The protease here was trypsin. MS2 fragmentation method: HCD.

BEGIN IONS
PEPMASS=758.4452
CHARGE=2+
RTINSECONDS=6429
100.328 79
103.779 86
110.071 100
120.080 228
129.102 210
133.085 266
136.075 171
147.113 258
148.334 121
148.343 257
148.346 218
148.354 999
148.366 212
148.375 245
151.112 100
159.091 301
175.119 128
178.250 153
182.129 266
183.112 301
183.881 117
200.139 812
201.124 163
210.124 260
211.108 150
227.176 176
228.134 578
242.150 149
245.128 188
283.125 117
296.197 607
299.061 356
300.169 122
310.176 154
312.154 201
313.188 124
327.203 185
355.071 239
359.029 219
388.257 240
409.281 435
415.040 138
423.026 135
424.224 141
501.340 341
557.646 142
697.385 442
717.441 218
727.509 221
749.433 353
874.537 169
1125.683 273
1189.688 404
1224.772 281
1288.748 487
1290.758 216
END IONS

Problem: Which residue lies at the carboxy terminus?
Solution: Lysine [K].

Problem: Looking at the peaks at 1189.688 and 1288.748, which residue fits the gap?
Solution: For a gap of 99.060, the match is valine (V), with residue mass 99.068.

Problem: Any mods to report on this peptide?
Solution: Yes, it bears oxidation on M7.

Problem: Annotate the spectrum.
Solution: {"y1-18": 129.102, "y1": 147.113, "a2": 200.139, "b2-18": 210.124, "b2-17": 211.108, "b2": 228.134, "b3-17": 310.176, "b3": 327.203, "y3": 388.257, "y4": 501.340, "y6": 727.509, "p-18^2": 749.433, "y7": 874.537, "y10-64": 1125.683, "y10": 1189.688, "y11": 1288.748}

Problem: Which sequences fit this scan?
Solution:
1) QVVSDLM[+15.9949]LLLQLK (99%)

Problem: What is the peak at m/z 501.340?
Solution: The identity of the m/z 501.340 peak is y4: the last 4 residues (LQLK), charge 1+.

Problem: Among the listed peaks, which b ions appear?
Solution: b2 and b3.